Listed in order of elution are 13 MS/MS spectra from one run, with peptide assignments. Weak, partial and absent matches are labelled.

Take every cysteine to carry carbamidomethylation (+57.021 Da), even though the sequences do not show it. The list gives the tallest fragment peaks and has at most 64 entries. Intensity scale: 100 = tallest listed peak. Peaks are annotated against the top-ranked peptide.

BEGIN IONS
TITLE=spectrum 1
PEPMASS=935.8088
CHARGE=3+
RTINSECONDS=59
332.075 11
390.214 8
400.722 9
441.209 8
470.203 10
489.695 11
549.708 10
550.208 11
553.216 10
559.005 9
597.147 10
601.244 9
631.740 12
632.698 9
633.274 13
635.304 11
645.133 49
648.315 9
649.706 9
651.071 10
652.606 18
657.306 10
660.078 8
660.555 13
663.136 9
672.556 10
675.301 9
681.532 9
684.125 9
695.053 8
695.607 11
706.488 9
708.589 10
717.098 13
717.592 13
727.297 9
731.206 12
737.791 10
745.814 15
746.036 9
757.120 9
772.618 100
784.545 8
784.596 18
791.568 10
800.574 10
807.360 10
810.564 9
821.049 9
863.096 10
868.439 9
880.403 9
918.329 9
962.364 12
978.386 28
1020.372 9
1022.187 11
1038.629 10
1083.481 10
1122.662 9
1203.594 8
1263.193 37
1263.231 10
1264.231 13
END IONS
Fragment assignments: -
Proposed sequence: none found

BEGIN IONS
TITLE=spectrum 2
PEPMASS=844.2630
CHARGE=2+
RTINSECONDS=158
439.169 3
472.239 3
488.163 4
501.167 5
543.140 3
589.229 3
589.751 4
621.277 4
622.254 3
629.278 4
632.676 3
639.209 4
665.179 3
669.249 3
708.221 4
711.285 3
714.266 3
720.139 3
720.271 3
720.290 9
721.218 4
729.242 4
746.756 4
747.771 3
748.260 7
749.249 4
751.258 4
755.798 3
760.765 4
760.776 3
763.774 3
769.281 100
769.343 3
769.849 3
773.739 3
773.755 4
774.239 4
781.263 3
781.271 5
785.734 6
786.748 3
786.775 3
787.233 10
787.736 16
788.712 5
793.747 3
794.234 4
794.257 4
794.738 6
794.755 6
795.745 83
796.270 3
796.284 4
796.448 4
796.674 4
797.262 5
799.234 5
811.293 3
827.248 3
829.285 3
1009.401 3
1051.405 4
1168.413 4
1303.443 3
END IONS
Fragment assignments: -
Proposed sequence: unknown

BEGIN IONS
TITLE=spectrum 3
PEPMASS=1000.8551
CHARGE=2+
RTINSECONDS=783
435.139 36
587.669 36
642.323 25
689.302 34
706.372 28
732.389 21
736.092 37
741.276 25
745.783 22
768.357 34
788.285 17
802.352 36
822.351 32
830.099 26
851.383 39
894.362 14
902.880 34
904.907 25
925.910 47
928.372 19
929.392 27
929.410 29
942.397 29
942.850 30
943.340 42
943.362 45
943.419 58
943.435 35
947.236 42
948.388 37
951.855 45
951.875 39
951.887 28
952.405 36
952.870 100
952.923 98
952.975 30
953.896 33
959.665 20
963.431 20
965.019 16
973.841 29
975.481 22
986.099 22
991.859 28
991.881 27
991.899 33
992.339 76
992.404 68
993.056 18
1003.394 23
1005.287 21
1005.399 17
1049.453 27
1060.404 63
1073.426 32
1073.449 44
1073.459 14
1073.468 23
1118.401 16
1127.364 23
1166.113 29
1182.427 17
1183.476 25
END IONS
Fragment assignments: -
Proposed sequence: unassigned

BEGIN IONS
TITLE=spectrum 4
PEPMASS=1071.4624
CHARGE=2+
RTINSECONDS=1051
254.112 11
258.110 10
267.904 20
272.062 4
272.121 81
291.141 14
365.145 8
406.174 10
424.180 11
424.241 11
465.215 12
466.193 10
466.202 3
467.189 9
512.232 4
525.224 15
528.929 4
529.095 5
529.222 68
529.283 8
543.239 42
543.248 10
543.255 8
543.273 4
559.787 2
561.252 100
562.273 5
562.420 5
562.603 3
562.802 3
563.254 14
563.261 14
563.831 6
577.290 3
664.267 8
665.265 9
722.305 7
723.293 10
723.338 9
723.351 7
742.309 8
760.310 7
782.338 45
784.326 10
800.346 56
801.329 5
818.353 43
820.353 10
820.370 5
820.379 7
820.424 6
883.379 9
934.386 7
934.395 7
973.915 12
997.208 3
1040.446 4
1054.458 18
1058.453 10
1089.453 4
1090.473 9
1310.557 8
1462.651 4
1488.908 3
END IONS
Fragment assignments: -
Proposed sequence: none found

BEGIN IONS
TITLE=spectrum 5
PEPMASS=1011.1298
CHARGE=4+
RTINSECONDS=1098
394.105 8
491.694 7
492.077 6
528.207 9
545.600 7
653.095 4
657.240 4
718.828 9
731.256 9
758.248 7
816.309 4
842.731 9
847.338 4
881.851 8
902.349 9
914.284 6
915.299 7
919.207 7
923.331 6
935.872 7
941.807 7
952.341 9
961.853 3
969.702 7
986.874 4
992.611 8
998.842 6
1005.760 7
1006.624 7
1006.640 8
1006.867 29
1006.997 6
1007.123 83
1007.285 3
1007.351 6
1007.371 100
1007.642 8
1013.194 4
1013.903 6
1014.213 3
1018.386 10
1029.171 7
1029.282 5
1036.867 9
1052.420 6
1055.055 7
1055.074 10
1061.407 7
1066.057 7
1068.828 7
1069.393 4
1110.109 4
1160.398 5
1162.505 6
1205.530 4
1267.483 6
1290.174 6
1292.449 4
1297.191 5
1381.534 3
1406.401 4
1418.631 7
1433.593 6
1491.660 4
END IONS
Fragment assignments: -
Proposed sequence: unassigned

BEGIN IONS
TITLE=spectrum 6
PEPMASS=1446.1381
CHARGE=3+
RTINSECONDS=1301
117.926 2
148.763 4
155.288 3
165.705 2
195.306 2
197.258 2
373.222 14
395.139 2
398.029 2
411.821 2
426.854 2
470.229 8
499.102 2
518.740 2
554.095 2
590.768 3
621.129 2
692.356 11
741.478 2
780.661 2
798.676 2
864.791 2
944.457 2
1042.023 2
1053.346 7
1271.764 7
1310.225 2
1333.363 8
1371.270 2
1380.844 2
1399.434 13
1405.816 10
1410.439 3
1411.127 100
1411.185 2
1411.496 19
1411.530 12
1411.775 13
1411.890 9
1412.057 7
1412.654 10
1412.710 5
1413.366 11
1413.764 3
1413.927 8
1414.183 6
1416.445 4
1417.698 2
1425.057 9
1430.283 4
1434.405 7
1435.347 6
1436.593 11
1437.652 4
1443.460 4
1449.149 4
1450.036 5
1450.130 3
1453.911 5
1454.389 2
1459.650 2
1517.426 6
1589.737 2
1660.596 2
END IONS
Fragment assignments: -
Proposed sequence: no confident match

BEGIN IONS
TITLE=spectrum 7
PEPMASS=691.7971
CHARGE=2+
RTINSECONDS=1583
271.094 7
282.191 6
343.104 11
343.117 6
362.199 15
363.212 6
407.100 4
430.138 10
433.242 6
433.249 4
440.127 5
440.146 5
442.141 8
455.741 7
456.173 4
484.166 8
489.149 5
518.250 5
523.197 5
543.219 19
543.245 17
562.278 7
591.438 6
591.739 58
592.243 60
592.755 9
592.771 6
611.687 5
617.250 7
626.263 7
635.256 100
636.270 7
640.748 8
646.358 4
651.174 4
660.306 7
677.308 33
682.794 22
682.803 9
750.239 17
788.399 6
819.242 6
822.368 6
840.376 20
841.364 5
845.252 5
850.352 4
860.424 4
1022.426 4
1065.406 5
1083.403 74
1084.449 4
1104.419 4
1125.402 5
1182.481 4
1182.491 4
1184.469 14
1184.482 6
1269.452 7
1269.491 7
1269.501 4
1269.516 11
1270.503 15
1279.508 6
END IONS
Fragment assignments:
840.376,y7
343.104,b2
430.138,b3
543.219,b4
1022.426,b8
822.368,y7-H2O
682.794,p-H2O^2
Proposed sequence: VY(+79.97)SIGRS(+79.97)VEGR [0.30]

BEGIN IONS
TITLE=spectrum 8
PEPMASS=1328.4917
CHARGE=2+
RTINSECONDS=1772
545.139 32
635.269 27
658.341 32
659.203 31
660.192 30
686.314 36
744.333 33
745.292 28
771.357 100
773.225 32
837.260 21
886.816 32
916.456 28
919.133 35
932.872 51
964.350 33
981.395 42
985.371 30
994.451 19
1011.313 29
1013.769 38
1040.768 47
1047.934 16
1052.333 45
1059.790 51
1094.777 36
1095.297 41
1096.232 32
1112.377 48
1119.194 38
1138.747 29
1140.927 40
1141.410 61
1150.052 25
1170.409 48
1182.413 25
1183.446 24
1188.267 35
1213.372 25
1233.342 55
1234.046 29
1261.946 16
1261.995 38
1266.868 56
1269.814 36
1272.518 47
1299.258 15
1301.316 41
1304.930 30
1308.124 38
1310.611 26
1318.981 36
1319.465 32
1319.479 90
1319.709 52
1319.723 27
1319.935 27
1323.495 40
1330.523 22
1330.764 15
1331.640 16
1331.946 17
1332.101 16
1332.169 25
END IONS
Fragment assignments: -
Proposed sequence: unassigned

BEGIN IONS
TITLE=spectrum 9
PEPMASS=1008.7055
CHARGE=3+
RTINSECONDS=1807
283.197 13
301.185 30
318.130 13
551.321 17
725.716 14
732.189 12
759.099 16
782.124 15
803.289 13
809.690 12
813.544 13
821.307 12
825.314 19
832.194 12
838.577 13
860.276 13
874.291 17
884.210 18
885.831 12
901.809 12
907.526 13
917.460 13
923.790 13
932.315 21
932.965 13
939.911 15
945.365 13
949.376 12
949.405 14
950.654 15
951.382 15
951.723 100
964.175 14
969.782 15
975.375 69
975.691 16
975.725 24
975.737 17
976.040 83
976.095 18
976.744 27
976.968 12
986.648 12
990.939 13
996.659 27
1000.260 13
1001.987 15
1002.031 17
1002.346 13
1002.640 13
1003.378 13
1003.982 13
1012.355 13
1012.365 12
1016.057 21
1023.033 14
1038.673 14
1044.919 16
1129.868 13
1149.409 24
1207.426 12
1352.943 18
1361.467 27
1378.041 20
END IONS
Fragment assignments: -
Proposed sequence: no reliable match

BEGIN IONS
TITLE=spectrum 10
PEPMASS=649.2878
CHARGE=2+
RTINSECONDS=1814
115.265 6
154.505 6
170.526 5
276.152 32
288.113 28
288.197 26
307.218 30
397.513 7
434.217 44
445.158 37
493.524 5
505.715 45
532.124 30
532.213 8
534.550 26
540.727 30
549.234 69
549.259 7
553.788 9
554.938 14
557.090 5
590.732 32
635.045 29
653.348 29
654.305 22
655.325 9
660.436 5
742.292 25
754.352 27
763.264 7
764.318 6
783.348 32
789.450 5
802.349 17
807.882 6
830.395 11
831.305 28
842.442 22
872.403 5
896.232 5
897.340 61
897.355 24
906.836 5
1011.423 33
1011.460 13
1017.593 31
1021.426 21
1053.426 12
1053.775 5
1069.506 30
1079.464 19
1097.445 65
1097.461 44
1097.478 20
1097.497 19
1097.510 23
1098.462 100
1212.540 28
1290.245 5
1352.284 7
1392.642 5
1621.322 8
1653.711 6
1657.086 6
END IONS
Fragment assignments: -
Proposed sequence: no peptide assigned

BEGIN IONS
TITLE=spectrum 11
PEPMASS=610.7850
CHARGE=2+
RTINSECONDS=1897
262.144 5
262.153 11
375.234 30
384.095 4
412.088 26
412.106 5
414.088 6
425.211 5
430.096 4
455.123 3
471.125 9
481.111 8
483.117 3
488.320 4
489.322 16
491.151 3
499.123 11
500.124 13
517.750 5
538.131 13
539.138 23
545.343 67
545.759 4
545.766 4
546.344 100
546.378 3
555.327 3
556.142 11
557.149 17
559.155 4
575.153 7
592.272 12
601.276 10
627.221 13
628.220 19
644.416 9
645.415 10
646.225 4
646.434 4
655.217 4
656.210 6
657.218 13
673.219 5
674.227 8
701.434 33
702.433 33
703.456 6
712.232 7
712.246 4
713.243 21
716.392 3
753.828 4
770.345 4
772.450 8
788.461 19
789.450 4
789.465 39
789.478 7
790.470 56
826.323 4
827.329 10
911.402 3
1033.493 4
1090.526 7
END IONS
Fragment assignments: -
Proposed sequence: unassigned

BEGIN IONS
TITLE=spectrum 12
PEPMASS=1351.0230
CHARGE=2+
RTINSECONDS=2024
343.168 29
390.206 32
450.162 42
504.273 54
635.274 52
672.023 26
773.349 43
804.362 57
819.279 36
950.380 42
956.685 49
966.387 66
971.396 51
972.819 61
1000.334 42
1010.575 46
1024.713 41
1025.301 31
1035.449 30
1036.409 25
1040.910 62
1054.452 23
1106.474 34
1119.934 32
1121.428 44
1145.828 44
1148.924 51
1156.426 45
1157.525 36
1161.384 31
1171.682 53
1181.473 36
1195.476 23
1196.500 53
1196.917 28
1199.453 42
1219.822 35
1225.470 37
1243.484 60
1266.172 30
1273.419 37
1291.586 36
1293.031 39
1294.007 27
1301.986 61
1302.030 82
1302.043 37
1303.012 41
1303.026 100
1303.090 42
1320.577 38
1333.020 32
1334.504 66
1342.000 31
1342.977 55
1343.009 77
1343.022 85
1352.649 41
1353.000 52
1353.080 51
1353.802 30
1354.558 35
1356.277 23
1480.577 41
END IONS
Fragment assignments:
390.206,y3
966.387,b8
1181.473,b11
Proposed sequence: YNLDEETTSAGS(+79.97)GDDFDQGDNGWK [0.35]; YNLDEETTS(+79.97)AGSGDDFDQGDNGWK [0.20]
Same sequence; the site is what is uncertain.

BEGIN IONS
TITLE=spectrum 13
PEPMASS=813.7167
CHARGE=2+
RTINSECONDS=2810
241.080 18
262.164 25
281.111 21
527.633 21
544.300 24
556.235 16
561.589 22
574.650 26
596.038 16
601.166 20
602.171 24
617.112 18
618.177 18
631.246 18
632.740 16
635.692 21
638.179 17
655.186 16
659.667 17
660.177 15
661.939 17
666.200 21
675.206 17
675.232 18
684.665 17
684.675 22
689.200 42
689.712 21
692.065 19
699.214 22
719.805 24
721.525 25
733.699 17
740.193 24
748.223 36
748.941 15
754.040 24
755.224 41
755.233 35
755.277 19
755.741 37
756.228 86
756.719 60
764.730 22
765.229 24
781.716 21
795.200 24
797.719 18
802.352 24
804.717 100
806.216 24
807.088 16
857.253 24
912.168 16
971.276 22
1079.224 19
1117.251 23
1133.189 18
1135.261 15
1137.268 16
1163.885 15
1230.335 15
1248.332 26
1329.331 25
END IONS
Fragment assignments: -
Proposed sequence: none found

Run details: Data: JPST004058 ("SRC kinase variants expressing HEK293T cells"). Sample: Homo sapiens. Experimental condition: strain: HEK293T; material: cell lysate; extract: TiO2 phosphopeptide enrichment. Proteolytic enzyme: trypsin.